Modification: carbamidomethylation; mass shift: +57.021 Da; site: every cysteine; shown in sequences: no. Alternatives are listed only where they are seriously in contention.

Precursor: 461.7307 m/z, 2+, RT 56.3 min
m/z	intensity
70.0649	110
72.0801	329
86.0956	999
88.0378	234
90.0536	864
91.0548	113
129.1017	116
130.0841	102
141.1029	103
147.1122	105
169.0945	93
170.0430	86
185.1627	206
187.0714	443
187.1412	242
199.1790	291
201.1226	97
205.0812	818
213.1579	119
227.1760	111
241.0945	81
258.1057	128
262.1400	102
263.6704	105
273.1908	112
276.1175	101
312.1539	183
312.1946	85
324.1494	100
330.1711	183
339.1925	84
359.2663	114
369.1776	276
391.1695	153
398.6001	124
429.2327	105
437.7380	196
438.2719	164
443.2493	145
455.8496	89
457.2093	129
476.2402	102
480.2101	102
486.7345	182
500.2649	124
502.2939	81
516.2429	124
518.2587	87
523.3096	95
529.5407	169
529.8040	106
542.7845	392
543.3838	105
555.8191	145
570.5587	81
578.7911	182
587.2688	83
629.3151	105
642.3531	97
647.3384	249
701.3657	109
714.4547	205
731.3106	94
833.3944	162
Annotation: 90.0536 y(1) +A | 205.0812 y(2) +D | 276.1175 y(3) +A | 480.2101 y(5) +GF | 201.1226 b(2) +LS | 330.1711 b(3) +E | 443.2493 b(4) +L | 500.2649 b(5) +G | 647.3384 b(6) +F | 833.3944 b(8) +AD | 187.0714 y(2)-H2O | 258.1057 y(3)-H2O | 312.1539 b(3)-H2O | 86.0956 immonium L/I | 88.0378 immonium D
Best match: LSELGFADA
Conf.: 0.99
PTMs: none; Formula: C41H63N9O15; Theoretical neutral mass: 921.4444 Da; Explained intensity: 42%; Backbone bonds with an ion: 7 of 8; Precursor neutral mass: 921.447 Da; Residues the ladder does not order: L1-S2

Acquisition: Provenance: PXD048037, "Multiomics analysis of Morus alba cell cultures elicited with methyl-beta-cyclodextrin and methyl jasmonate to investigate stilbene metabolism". The sample comes from Morus alba. Sample conditions: material: suspension culture cells; extract: total protein, phenol extraction, tryptic digest; treatment: control (unelicited); time: 24 h. Protease for the digest: trypsin. Instrument used: 6550 iFunnel Q-TOF LC/MS. Fragmentation used: CID.